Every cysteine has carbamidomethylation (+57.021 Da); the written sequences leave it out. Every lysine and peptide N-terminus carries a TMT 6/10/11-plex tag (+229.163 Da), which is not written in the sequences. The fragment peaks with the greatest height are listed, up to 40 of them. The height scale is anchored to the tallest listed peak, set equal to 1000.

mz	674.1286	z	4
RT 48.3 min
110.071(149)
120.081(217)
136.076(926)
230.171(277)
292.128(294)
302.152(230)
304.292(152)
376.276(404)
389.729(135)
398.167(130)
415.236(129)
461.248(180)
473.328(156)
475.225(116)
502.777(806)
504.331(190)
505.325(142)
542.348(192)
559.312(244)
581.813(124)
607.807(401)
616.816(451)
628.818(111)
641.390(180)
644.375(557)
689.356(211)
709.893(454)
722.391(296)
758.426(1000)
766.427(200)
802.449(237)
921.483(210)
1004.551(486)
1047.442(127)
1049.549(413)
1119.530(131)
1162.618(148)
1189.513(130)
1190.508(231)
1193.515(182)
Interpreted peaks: {"y1 +K": 376.276, "y2 +Q": 504.331, "y3 +H": 641.390, "y4++ +H": 389.729, "y6 +PE": 1004.551, "y6++": 502.777, "y7++ +I": 559.312, "y9++ +GI": 644.375, "y10++ +M": 709.893, "y11++ +L": 766.427, "b3 +LAQ": 542.348, "b5 +SE": 758.426, "b6 +Y": 921.483, "b7 +Q": 1049.549, "b8 +L": 1162.618, "int. YQ": 292.128, "int. LMG": 302.152, "int. LLMG": 415.236, "H immonium": 110.071, "Y immonium": 136.076, "tag ion": 230.171}
Peptide matches:
1. LAQSEYQLLMGIIPEHHQK - 99%
Modifications: only the fixed ones
Chemical formula: C116[13C]8H199N29[15N]2O33S
Precursor error: +2.8 ppm
Matched intensity: 67%
Bonds covered: 13 of 18
Protein match: Exocyst complex component 7 (Exoc7, O54922)
Species: Rattus norvegicus
Observed mass: 2692.485 Da

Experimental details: Sample organism: Rattus norvegicus. Sample details: material: adenohypophysis; multiplexed conditions: negative control and GnRH (gonadorelin) treated. Proteins were subjected to digestion with trypsin. Run on Q Exactive HF, fragmented with HCD.